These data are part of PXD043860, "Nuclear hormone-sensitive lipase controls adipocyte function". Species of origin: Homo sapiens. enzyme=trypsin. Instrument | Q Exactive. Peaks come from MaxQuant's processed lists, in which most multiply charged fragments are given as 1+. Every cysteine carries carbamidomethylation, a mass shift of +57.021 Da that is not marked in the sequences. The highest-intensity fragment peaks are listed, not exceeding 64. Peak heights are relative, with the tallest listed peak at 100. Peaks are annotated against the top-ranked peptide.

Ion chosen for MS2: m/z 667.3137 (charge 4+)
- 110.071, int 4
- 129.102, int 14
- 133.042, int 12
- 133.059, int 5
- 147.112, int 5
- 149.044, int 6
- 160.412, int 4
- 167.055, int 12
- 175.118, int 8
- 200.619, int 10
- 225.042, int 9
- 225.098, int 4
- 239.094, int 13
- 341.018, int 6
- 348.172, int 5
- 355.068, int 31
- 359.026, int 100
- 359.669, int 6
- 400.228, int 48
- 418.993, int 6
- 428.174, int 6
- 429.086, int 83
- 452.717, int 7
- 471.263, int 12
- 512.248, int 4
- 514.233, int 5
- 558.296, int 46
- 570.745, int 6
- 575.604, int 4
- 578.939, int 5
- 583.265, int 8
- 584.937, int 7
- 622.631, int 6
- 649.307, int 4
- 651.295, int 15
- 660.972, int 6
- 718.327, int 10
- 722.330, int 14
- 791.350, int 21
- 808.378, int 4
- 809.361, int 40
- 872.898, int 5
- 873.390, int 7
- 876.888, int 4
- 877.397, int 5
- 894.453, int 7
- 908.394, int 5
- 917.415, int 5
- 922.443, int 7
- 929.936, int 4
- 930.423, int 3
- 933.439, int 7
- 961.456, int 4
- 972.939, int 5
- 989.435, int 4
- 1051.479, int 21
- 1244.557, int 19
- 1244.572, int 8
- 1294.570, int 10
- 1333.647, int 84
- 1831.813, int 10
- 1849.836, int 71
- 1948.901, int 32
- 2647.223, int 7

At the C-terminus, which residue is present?
Arginine, i.e. R.

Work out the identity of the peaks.
175.118 [y(1)], 400.228 [y(4)], 200.619 [y(4)²⁺], 471.263 [y(5)], 558.296 [y(6)], 718.327 [y(7)], 359.669 [y(7)²⁺], 989.435 [y(10)], 1244.572 [y(13)], 808.378 [y(16)²⁺], 872.898 [y(17)²⁺], 972.939 [y(19)²⁺], 514.233 [b(5)], 651.295 [b(6)], 722.330 [b(7)], 809.361 [b(8)], 922.443 [b(9)], 1051.479 [b(10)], 583.265 [b(11)²⁺], 1294.570 [b(12)], 578.939 [b(17)³⁺], 1849.836 [b(18)], 1948.901 [b(19)], 791.350 [b(8)-H2O], 452.717 [b(9)-H2O²⁺], 1831.813 [b(18)-H2O], 894.453 [a(9)], 428.174 [PGTGD internal], 110.071 [imm H], 133.042 [imm C(cam)], 873.390 [y(17)²⁺ iso1]

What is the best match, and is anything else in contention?
NARGDHASLENEKPGTGDVCSAPAGR [high]